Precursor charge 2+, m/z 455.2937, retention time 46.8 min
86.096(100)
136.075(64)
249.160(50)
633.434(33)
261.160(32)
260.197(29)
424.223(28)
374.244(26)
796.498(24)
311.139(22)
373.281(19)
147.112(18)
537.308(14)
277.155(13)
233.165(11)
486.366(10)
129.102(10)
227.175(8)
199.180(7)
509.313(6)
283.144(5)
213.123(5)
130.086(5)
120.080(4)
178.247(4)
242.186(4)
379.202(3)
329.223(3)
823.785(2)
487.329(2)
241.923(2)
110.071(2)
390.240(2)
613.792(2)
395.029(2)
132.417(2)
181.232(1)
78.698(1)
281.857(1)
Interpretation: IYFIIIK (near certain)
Mods: none; Theoretical neutral mass: 908.5735 Da; Share of listed intensity explained: 95%; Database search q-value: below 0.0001; Neutral mass: 908.573 Da; Order not shown by the fragments: none
Assignments:
| m/z | ion |
|---|---|
| 86.096 | Imm-L/I |
| 120.080 | Imm-F |
| 129.102 | y1-H2O |
| 130.086 | y1-NH3 |
| 136.075 | Imm-Y |
| 147.112 | y1 |
| 199.180 | internal-II-CO |
| 227.175 | internal-II |
| 233.165 | internal-FI-CO |
| 242.186 | y2-H2O |
| 249.160 | a2 |
| 260.197 | y2 |
| 261.160 | internal-FI |
| 277.155 | b2 |
| 283.144 | internal-YF-CO |
| 311.139 | internal-YF |
| 373.281 | y3 |
| 374.244 | internal-FII |
| 390.240 | y6-NH3^2+ |
| 424.223 | b3 |
| 486.366 | y4 |
| 487.329 | internal-FIII |
| 509.313 | a4 |
| 537.308 | b4 |
| 633.434 | y5 |
| 796.498 | y6 |

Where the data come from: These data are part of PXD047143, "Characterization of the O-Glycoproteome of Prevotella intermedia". The sample under study is from Prevotella intermedia ATCC 25611 = DSM 20706. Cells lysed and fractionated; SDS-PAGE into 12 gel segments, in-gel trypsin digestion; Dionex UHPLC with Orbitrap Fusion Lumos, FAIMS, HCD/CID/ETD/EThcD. Recorded for this sample: strain: ATCC 25611. The digesting enzyme was trypsin. Measurements were performed with Orbitrap Fusion Lumos as the instrument.